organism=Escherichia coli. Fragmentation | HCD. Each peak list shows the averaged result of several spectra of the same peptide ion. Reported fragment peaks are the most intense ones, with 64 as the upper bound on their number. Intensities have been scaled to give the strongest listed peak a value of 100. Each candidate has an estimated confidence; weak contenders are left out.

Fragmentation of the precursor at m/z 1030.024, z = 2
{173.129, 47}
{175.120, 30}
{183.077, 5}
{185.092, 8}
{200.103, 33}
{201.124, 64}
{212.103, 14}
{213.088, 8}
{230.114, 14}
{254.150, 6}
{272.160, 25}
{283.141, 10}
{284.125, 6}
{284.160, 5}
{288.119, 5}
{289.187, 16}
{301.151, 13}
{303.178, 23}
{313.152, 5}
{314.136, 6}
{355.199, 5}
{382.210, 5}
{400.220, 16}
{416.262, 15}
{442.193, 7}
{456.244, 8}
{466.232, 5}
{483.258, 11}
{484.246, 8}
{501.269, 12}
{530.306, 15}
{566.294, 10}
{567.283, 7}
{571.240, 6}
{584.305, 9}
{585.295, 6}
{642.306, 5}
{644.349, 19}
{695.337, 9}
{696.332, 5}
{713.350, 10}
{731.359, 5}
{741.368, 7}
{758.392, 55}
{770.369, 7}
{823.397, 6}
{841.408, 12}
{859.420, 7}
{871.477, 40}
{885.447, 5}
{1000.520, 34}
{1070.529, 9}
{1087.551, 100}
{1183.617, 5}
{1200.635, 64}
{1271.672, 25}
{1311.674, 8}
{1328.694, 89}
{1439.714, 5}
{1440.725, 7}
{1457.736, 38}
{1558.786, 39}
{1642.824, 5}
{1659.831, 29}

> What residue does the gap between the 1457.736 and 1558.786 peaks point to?
The distance between the peaks is 101.050, which fits the residue mass of threonine (T), 101.048.

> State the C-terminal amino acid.
It is arginine (R).

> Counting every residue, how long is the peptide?
Its length is 19 residues.

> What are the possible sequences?
SLAQTTEGALSEINNNLQR (99%)

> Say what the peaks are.
y1	175.120
y2	303.178
y3	416.262
y4	530.306
y5	644.349
y6	758.392
y7	871.477
y8	1000.520
y9	1087.551
y10	1200.635
y11	1271.672
y12	1328.694
y13	1457.736
y14	1558.786
y15	1659.831
b2	201.124
b3	272.160
b4	400.220
b5	501.269
b7	731.359
b9	859.420
y6-NH3	741.368
y9-NH3	1070.529
y10-NH3	1183.617
y12-NH3	1311.674
y13-H2O	1439.714
y16-H2O(2+)	885.447
b3-H2O	254.150
b4-H2O	382.210
b5-H2O	483.258
b5-NH3	484.246
b6-H2O	584.305
b7-H2O	713.350
b8-H2O	770.369
b9-H2O	841.408
a2	173.129
AQ internal	200.103
QT-H2O internal	212.103
QT internal	230.114
AQT-H2O internal	283.141
TEG internal	288.119
AQT internal	301.151
y13-H2O iso1	1440.725

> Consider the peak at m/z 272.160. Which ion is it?
m/z 272.160 = b3; the first 3 residues (SLA), charge 1+.

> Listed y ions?
y1, y2, y3, y4, y5, y6, y7, y8, y9, y10, y11, y12, y13, y14 and y15.

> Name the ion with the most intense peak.
The identity of the m/z 1087.551 peak is y9: the last 9 residues (SEINNNLQR), charge 1+.

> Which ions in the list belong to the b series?
b2, b3, b4, b5, b7 and b9.